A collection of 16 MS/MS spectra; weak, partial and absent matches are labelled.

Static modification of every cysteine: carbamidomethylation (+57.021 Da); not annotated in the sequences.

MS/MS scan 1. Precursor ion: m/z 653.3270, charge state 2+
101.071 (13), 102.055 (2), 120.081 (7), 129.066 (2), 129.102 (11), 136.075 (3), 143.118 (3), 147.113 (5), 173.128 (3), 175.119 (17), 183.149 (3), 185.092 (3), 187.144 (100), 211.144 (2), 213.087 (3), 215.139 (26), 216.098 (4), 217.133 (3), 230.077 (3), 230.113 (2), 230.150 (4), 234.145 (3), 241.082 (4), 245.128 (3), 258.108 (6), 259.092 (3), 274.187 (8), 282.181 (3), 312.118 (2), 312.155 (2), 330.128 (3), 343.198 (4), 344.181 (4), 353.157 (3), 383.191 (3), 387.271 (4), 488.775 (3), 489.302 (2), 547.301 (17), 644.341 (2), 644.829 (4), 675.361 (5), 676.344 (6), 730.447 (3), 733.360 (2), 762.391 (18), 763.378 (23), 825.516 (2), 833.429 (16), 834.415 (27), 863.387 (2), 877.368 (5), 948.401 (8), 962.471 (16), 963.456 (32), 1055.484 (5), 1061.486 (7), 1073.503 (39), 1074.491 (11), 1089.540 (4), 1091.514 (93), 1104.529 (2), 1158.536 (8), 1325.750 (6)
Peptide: TIQ(deam)EASQCIVR
Estimated probability: 65%
Lower-ranked matches: TIQEASQ(deam)CIVR (prob. 30%)
Peak assignments (best match): 175.12: y1 +R, 274.19: y2 +V, 387.27: y3 +I, 547.30: y4 +C, 675.36: y5 +Q, 762.39: y6 +S, 833.43: y7 +A, 962.47: y8 +E, 1091.51: y9 +Q(deam), 215.14: b2 +TI, 344.18: b3 +Q(deam), 1073.50: y9-H2O, 1074.49: y9-NH3, 187.14: a2, 216.10: internal SQ, 241.08: internal Q(deam)E-H2O, 259.09: internal Q(deam)E, 312.12: internal Q(deam)EA-H2O, 330.13: internal Q(deam)EA, 101.07: immonium Q, 102.06: immonium E

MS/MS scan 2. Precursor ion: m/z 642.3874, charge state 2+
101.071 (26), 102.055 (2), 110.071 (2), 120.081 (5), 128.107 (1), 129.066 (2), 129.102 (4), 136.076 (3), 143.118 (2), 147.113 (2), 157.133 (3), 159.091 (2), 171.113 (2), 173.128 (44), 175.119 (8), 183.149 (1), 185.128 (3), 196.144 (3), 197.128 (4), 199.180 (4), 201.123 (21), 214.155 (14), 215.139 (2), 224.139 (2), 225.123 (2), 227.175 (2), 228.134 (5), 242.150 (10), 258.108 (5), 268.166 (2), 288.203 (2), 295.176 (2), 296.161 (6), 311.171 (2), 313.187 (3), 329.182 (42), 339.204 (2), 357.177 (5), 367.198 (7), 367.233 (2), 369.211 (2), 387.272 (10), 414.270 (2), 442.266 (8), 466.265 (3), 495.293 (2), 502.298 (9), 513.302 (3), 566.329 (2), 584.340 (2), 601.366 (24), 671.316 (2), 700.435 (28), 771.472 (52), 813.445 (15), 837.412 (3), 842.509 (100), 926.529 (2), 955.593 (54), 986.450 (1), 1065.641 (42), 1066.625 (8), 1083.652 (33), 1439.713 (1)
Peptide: TVQIAALVLAQ(deam)R
Estimated probability: 70%
Peak assignments: 175.12: y1 +R, 700.44: y6, 771.47: y7 +A, 842.51: y8 +A, 955.59: y9 +I, 1083.65: y10 +Q, 201.12: b2 +TV, 329.18: b3 +Q, 442.27: b4 +I, 513.30: b5 +A, 584.34: b6 +A, 1066.63: y10-NH3, 311.17: b3-H2O, 495.29: b5-H2O, 566.33: b6-H2O, 173.13: a2, 414.27: a4, 157.13: internal IA-CO, 185.13: internal IA, 214.16: internal QI-CO, 228.13: internal VQ, 242.15: internal QI, 313.19: internal QIA, 101.07: immonium Q

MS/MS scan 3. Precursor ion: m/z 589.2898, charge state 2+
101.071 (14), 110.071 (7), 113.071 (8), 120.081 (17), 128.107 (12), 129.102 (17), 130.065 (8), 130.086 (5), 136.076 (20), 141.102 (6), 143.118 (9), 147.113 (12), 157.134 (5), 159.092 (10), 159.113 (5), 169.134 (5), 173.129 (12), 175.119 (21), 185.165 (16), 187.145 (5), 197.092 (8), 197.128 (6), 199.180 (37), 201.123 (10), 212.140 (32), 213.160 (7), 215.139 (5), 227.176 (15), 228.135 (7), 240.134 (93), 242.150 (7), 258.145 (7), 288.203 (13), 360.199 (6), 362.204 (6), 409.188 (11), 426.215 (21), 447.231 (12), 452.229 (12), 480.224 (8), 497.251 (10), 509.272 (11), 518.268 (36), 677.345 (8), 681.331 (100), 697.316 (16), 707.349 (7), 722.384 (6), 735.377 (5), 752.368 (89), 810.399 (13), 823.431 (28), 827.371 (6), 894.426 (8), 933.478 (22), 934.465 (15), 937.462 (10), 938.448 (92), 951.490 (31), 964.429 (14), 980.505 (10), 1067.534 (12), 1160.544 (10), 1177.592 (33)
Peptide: (+26)-VNWAYASGQR
Estimated probability: 80%
Peak assignments: 175.12: y1 +R, 360.20: y3 +GQ, 447.23: y4 +S, 518.27: y5 +A, 681.33: y6 +Y, 752.37: y7 +A, 938.45: y8 +W, 240.13: b2 +(+26)-VN, 426.22: b3 +W, 497.25: b4 +A, 409.19: b3-NH3, 480.22: b4-NH3, 212.14: a2, 101.07: immonium Q, 136.08: immonium Y, 159.09: immonium W

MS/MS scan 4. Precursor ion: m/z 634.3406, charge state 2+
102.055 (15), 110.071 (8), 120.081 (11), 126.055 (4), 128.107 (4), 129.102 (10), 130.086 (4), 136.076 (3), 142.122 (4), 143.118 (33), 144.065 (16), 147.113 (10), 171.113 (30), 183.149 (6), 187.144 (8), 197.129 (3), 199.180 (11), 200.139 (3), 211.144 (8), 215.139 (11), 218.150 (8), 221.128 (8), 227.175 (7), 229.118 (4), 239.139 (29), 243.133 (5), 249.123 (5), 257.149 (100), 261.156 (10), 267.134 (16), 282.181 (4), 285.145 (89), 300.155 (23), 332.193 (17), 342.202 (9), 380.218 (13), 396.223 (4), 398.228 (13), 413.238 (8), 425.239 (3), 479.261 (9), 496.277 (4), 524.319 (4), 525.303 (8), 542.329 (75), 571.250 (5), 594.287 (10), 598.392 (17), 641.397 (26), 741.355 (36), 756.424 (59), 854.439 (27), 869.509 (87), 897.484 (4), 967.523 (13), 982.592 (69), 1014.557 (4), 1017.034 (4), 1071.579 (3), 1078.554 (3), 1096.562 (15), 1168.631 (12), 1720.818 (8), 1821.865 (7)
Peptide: AVELLFDFNAK via the M+1 peak
Estimated probability: 99%
Chemical formula: C60H91N13O17; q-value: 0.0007; Stretches of unproven order: A1-V2
Peak assignments: 147.11: y1 +K, 218.15: y2 +A, 332.19: y3 +N, 479.26: y4 +F, 594.29: y5 +D, 741.36: y6 +F, 854.44: y7 +L, 967.52: y8 +L, 1096.56: y9 +E, 171.11: b2 +AV, 300.16: b3 +E, 413.24: b4 +L, 129.10: y1-H2O, 130.09: y1-NH3, 200.14: y2-H2O, 1078.55: y9-H2O, 143.12: a2, 342.20: internal VEL, 102.06: immonium E, 120.08: immonium F

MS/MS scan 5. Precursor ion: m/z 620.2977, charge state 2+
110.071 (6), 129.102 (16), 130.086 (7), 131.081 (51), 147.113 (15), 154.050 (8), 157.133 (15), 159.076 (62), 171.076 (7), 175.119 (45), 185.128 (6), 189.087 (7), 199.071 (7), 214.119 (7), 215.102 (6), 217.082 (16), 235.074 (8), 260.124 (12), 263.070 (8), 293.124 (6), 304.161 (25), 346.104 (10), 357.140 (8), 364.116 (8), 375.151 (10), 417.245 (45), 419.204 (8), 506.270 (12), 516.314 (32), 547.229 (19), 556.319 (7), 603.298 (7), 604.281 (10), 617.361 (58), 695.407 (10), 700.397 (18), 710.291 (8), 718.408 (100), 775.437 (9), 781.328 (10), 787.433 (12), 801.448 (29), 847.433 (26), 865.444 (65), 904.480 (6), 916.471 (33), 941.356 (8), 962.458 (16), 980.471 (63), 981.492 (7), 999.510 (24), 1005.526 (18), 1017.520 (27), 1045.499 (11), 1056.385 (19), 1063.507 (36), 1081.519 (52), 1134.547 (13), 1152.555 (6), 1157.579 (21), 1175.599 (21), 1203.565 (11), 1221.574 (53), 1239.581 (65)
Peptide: SATDM(ox)TTVLER
Estimated probability: 75%
Peak assignments: 175.12: y1 +R, 304.16: y2 +E, 417.25: y3 +L, 516.31: y4 +V, 617.36: y5 +T, 718.41: y6 +T, 865.44: y7 +M(ox), 980.47: y8 +D, 1081.52: y9 +T, 1152.56: y10 +A, 159.08: b2 +SA, 260.12: b3 +T, 375.15: b4 +D, 700.40: y6-H2O, 801.45: y7-CH4SO, 847.43: y7-H2O, 916.47: y8-CH4SO, 962.46: y8-H2O, 1017.52: y9-CH4SO, 1063.51: y9-H2O, 1134.55: y10-H2O, 357.14: b4-H2O, 131.08: a2, 1239.58: precursor, 189.09: internal TD-CO, 199.07: internal TD-H2O, 217.08: internal TD, 235.07: internal DM(ox)-CO, 263.07: internal DM(ox), 346.10: internal TDM(ox)-H2O, 364.12: internal TDM(ox)

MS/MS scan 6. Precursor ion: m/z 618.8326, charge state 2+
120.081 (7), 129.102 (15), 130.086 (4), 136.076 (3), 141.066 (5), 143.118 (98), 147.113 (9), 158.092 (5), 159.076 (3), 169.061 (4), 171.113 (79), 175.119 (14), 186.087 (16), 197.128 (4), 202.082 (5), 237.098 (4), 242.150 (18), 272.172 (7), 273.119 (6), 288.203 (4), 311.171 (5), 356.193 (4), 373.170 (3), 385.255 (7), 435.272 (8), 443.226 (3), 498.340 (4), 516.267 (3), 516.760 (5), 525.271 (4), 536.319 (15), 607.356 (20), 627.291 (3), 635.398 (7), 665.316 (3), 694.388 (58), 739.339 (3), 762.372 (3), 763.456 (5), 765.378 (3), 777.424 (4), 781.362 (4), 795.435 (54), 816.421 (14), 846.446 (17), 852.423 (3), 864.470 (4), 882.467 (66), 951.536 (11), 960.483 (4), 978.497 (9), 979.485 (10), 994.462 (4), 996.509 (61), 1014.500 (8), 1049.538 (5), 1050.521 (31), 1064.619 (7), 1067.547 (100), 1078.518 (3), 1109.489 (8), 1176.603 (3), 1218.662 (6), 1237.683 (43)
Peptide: GDLSTQHILPR
Estimated probability: 90%
Chemical formula: C53H89N17O17; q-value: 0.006; Stretches of unproven order: G1-D2
Peak assignments: 175.12: y1 +R, 272.17: y2 +P, 385.26: y3 +L, 498.34: y4 +I, 635.40: y5 +H, 763.46: y6 +Q, 951.54: y8 +ST, 1064.62: y9 +L, 373.17: b4, 739.34: b7 +TQH, 852.42: b8 +I, 158.09: y1-NH3

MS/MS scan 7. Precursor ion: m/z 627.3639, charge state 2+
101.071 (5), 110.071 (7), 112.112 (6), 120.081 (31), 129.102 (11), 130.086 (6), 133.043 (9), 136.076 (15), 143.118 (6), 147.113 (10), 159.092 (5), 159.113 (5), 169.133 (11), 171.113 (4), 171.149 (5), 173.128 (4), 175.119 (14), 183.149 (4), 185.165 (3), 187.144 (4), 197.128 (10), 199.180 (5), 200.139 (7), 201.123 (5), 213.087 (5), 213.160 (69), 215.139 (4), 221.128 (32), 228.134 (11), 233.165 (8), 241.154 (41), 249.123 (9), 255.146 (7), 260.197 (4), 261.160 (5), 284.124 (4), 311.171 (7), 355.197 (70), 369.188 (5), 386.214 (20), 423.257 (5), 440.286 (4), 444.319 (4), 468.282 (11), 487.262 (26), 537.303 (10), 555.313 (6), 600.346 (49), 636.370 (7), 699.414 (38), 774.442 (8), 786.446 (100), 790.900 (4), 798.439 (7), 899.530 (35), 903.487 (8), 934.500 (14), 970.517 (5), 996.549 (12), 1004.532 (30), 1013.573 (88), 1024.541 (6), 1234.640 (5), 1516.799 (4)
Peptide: (+26)-TLNLSVLTPNR
Estimated probability: 80%
Peak assignments: 175.12: y1 +R, 386.21: y3 +PN, 487.26: y4 +T, 600.35: y5 +L, 699.41: y6 +V, 786.45: y7 +S, 899.53: y8 +L, 1013.57: y9 +N, 241.15: b2 +(+26)-TL, 355.20: b3 +N, 468.28: b4 +L, 555.31: b5 +S, 369.19: y3-NH3, 996.55: y9-NH3, 537.30: b5-H2O, 636.37: b6-H2O, 213.16: a2, 440.29: a4, 173.13: internal LS-CO, 187.14: internal LT-CO, 197.13: internal LT-H2O, 200.14: internal LN-CO, 201.12: internal LS, 215.14: internal LT, 228.13: internal LN

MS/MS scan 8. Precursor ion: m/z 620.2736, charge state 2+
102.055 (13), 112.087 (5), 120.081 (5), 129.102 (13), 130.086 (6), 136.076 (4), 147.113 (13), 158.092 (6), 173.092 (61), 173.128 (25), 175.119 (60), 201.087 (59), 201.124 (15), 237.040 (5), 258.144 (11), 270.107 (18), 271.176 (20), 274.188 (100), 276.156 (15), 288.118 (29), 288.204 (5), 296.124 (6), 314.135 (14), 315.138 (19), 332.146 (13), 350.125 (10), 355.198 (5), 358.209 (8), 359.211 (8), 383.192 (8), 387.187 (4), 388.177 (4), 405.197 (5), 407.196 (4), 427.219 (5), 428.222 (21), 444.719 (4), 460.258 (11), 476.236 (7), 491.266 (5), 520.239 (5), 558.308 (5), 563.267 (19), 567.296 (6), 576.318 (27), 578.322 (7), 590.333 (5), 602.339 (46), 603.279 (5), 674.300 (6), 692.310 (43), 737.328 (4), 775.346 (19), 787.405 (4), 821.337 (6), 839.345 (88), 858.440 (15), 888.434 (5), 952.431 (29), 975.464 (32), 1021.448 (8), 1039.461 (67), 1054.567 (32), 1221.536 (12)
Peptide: unknown

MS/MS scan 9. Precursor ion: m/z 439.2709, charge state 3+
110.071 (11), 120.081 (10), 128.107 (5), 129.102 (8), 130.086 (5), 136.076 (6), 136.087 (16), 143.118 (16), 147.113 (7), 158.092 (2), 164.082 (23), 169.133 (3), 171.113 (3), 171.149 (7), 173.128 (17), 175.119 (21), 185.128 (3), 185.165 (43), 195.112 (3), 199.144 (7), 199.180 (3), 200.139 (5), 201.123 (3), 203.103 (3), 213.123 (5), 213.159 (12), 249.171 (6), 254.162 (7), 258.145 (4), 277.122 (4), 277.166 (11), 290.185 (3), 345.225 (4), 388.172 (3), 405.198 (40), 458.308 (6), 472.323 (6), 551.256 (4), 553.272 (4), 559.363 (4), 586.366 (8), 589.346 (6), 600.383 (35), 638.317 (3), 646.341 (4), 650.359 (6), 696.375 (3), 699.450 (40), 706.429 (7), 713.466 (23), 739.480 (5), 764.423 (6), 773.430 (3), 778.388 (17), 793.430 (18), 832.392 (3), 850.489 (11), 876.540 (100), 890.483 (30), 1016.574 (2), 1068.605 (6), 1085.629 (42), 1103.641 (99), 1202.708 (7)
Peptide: VVLLPPSSPHLR via the M+1 peak
Estimated probability: 55%
Peak assignments: 175.12: y1 +R, 696.38: y6, 793.43: y7 +P, 890.48: y8 +P, 199.14: b2 +VV, 158.09: y1-NH3, 171.15: a2, 110.07: immonium H

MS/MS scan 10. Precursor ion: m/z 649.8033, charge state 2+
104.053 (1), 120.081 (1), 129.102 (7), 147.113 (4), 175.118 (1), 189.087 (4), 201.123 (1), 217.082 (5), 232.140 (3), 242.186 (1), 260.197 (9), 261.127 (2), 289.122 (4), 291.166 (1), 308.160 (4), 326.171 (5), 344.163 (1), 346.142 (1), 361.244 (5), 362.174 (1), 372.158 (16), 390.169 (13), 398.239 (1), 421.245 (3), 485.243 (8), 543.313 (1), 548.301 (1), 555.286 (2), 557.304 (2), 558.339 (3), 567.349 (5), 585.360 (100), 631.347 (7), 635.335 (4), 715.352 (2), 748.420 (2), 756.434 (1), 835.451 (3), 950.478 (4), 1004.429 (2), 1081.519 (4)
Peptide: SEMDSLSSGIGSK via the M+1 peak
Estimated probability: 90%
Chemical formula: C51H88N14O23S; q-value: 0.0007; Stretches of unproven order: S1-E2, S8-I10, G11-S12
Peak assignments: 147.11: y1 +K, 291.17: y3 +GS, 548.30: y6 +SGI, 635.34: y7 +S, 748.42: y8 +L, 835.45: y9 +S, 950.48: y10 +D, 1081.52: y11 +M, 217.08: b2 +SE, 129.10: y1-H2O, 189.09: a2, 104.05: immonium M

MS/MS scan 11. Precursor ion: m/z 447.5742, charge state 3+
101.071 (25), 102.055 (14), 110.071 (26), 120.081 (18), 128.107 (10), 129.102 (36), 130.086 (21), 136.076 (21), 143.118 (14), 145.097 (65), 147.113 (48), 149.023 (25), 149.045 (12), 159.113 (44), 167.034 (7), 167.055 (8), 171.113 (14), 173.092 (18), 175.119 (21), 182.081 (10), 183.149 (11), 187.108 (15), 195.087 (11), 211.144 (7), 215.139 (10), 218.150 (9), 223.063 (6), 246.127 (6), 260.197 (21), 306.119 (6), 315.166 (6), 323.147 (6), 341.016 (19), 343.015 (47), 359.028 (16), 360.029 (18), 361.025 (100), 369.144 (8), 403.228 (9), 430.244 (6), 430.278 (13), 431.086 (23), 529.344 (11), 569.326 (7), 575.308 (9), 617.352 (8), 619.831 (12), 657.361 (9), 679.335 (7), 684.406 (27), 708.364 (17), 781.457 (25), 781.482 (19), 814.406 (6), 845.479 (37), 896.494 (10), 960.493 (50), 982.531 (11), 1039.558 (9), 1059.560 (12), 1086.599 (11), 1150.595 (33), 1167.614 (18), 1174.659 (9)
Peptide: TAQGHPM(ox)LVELK via the M+1 peak
Estimated probability: 95%
Chemical formula: C58H98N16O18S; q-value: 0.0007; Stretches of unproven order: P6-E10
Peak assignments: 147.11: y1 +K, 260.20: y2 +L, 845.48: y7, 982.53: y8 +H, 1039.56: y9 +G, 1167.61: y10 +Q, 619.83: y11^2 +A, 173.09: b2 +TA, 129.10: y1-H2O, 130.09: y1-NH3, 781.48: y7-CH4SO, 1150.60: y10-NH3, 575.31: y10-H2O^2, 1174.66: y11-CH4SO, 145.10: a2, 323.15: internal QGH, 101.07: immonium Q, 102.06: immonium E, 110.07: immonium H

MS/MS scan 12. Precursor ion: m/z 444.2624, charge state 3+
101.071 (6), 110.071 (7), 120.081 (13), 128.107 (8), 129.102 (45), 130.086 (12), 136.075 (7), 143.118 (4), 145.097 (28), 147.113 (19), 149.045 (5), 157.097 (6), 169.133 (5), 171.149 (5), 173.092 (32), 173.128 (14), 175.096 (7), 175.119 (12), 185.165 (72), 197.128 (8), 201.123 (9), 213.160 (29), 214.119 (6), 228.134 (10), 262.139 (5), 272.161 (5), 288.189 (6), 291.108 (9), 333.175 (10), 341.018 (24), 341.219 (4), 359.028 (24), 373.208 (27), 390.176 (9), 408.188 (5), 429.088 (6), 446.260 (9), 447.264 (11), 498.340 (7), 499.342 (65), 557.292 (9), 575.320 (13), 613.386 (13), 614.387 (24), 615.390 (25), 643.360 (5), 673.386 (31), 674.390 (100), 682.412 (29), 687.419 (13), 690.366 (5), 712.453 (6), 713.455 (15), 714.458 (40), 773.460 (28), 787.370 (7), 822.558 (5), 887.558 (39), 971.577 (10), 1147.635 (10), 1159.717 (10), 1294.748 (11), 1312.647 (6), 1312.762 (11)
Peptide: (ac)-EHVIKPVIPEK
Estimated probability: 30%
Peak assignments: 147.11: y1 +K, 373.21: y3 +PE, 682.41: y6 +PVI, 1159.72: y10, 408.19: b3 +(ac)-EHV, 129.10: y1-H2O, 130.09: y1-NH3, 291.11: b2-H2O, 390.18: b3-H2O, 110.07: immonium H

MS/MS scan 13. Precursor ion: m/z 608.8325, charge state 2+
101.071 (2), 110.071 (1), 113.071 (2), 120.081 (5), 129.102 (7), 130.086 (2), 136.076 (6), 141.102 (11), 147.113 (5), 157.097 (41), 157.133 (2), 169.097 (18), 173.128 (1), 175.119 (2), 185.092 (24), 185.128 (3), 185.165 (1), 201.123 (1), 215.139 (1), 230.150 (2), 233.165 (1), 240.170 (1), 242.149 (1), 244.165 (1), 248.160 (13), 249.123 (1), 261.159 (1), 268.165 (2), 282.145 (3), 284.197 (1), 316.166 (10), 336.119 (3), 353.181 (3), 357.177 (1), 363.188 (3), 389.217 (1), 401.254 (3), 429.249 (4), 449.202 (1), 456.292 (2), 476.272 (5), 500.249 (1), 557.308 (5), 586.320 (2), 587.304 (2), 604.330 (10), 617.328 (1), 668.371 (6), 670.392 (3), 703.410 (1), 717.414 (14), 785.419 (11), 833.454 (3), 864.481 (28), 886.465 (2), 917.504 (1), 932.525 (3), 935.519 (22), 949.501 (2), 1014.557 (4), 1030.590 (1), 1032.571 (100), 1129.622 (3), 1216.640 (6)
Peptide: (+26)-SAPAFIQLDTK
Estimated probability: 70%
Peak assignments: 147.11: y1 +K, 248.16: y2 +T, 363.19: y3 +D, 476.27: y4 +L, 604.33: y5 +Q, 717.41: y6 +I, 864.48: y7 +F, 935.52: y8 +A, 1032.57: y9 +P, 185.09: b2 +(+26)-SA, 282.15: b3 +P, 353.18: b4 +A, 500.25: b5 +F, 129.10: y1-H2O, 130.09: y1-NH3, 230.15: y2-H2O, 586.32: y5-H2O, 587.30: y5-NH3, 917.50: y8-H2O, 1014.56: y9-H2O, 157.10: a2, 141.10: internal AP-CO, 169.10: internal AP, 233.17: internal FI-CO, 242.15: internal IQ, 261.16: internal FI, 316.17: internal PAF, 357.18: internal QLD, 389.22: internal FIQ, 429.25: internal PAFI, 557.31: internal PAFIQ, 670.39: internal PAFIQL, 101.07: immonium Q, 120.08: immonium F

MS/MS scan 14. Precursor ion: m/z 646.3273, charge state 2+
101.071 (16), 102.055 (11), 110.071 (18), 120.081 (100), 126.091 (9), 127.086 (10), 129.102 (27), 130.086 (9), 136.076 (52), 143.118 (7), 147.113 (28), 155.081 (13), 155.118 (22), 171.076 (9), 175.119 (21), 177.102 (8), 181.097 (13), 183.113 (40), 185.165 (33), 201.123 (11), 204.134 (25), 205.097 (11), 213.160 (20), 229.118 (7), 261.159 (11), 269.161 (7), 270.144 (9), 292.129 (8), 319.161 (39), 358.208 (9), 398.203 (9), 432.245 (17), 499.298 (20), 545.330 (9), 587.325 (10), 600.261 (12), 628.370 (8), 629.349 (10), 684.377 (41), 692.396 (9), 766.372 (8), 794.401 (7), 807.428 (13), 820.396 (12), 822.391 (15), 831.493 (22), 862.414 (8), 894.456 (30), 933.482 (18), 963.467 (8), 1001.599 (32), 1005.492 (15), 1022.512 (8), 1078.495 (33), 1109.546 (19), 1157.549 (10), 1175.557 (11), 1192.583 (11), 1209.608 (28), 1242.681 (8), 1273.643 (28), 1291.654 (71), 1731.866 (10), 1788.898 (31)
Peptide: (+26)-VGSQSDFLIDGK
Estimated probability: 55%
Peak assignments: 147.11: y1 +K, 204.13: y2 +G, 319.16: y3 +D, 432.25: y4 +I, 545.33: y5 +L, 692.40: y6 +F, 807.43: y7 +D, 894.46: y8 +S, 1022.51: y9 +Q, 1109.55: y10 +S, 126.09: b1 +(+26)-V, 183.11: b2 +G, 270.14: b3 +S, 398.20: b4 +Q, 600.26: b6 +SD, 129.10: y1-H2O, 130.09: y1-NH3, 1005.49: y9-NH3, 155.12: a2, 1291.65: precursor, 101.07: immonium Q, 120.08: immonium F

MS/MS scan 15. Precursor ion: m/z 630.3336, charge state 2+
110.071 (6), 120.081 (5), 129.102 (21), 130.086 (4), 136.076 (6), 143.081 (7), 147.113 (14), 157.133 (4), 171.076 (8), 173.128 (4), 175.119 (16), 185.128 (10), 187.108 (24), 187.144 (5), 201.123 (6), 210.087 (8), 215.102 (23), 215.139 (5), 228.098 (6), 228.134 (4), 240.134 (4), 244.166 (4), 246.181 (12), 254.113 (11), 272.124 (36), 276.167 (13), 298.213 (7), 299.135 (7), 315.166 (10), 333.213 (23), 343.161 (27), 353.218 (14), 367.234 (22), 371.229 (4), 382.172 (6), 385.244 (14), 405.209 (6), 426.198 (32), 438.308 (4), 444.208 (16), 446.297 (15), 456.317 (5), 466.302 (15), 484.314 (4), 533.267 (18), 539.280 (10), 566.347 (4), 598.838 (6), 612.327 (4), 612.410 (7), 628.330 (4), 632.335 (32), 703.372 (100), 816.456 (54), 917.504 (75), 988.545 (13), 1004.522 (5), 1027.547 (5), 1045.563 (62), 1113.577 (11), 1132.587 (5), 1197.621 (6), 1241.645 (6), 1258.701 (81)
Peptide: (+26)-TSGATIAVQETR
Estimated probability: 85%
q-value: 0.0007; Stretches of unproven order: none
Peak assignments: 175.12: y1 +R, 276.17: y2 +T, 405.21: y3 +E, 533.27: y4 +Q, 632.34: y5 +V, 703.37: y6 +A, 816.46: y7 +I, 917.50: y8 +T, 988.55: y9 +A, 1045.56: y10 +G, 1132.59: y11 +S, 215.10: b2 +(+26)-TS, 272.12: b3 +G, 343.16: b4 +A, 444.21: b5 +T, 628.33: b7 +IA, 1027.55: y10-H2O, 254.11: b3-H2O, 426.20: b5-H2O, 539.28: b6-H2O, 187.11: a2, 315.17: a4, 157.13: internal IA-CO, 185.13: internal IA, 187.14: internal TI-CO, 215.14: internal TI, 228.13: internal VQ, 385.24: internal TIAV

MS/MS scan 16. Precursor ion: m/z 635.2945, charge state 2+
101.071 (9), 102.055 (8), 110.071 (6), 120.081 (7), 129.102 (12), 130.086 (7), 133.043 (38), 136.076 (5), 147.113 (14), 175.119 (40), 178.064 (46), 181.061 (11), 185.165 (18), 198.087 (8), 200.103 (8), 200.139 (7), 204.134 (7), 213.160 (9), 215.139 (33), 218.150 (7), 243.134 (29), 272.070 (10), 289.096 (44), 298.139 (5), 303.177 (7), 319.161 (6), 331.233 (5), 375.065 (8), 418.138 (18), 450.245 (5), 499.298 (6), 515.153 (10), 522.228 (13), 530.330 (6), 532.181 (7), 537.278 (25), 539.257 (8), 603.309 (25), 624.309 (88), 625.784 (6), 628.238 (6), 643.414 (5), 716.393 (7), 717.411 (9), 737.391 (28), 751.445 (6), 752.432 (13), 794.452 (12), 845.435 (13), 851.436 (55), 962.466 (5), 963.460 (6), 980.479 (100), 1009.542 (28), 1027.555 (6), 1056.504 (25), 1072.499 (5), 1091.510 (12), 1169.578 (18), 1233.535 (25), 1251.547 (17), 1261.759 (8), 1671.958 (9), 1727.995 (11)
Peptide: CQENISSFQR via the M+1 peak
Estimated probability: 90%
Chemical formula: C51H81N17O19S; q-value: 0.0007; Stretches of unproven order: C1-Q2
Peak assignments: 175.12: y1 +R, 303.18: y2 +Q, 450.25: y3 +F, 537.28: y4 +S, 624.31: y5 +S, 737.39: y6 +I, 851.44: y7 +N, 980.48: y8 +E, 289.10: b2 +CQ, 418.14: b3 +E, 532.18: b4 +N, 962.47: y8-H2O, 963.46: y8-NH3, 1091.51: y9-NH3, 272.07: b2-NH3, 515.15: b4-NH3, 628.24: b5-NH3, 133.04: a1, 625.78: precursor-H2O^2, 101.07: immonium Q, 102.06: immonium E, 120.08: immonium F

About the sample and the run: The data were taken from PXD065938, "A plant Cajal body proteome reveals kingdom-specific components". Species sampled: Nicotiana benthamiana. The digest was prepared with trypsin. Fragments with a clear isotope pattern were recalculated as singly charged ions.